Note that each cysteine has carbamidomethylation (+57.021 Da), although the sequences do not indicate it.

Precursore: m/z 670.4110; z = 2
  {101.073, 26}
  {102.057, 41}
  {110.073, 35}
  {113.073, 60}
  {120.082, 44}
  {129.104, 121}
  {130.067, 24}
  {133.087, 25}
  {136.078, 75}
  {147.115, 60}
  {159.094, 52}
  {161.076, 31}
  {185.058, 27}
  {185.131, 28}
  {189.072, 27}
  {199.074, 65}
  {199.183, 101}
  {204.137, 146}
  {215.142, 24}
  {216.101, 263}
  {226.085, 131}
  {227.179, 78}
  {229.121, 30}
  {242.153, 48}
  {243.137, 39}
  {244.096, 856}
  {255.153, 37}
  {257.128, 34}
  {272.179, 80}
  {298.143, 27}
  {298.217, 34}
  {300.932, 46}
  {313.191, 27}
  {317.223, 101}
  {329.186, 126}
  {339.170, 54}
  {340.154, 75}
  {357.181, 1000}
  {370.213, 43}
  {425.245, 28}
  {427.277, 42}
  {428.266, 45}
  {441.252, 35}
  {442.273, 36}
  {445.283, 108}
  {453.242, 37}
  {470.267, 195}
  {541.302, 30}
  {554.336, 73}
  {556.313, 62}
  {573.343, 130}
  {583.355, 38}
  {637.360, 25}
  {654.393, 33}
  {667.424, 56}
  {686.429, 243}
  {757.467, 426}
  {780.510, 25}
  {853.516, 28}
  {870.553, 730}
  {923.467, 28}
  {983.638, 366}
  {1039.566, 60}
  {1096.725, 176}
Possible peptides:
1) NELILALQQLGK - confident, 99%
PTMs: none | Calculated monoisotopic mass: 1338.7871 Da | Precursor error: +15.2 ppm | Explained intensity: 85% | Bond coverage: 10 of 11
Explained peaks: 357.181 is b3 | 244.096 is b2 | 870.553 is y8 | 757.467 is y7 | 983.638 is y9 | 216.101 is a2 | 686.429 is y6 | 470.267 is b4 | 1096.725 is y10 | 204.137 is y2 | 226.085 is b2-H2O | 573.343 is y5 | 329.186 is a3 | 129.104 is y1-H2O | 445.283 is y4 | 199.183 is LI-CO internal | 317.223 is y3 | 227.179 is LI internal | 340.154 is b3-NH3 | 556.313 is y5-NH3 | 147.115 is y1 | 339.170 is b3-H2O | 242.153 is LQ internal | 370.213 is LQQ internal | 102.057 is immonium E | 243.137 is EL internal | 583.355 is b5 | 453.242 is b4-NH3 | 442.273 is a4 | 441.252 is ALQQ internal | 257.128 is QQ internal | 298.217 is ILA internal | 654.393 is b6 | 185.131 is LA internal | 313.191 is ALQ internal | 101.073 is immonium Q | 637.360 is b6-NH3 | 215.142 is EL-CO internal

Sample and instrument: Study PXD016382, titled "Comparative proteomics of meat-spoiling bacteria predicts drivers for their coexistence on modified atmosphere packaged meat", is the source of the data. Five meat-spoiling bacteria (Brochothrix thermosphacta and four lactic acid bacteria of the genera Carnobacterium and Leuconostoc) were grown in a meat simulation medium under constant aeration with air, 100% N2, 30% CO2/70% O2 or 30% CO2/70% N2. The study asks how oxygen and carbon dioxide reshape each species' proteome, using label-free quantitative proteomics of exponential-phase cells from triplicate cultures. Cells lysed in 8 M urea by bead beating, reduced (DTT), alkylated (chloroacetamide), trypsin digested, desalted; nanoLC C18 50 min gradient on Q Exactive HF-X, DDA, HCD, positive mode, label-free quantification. Recorded for this sample: material: bacterial cells; medium: meat simulation medium; time: exponential growth phase. Enzyme: trypsin. Measured on Q Exactive HF-X (HCD).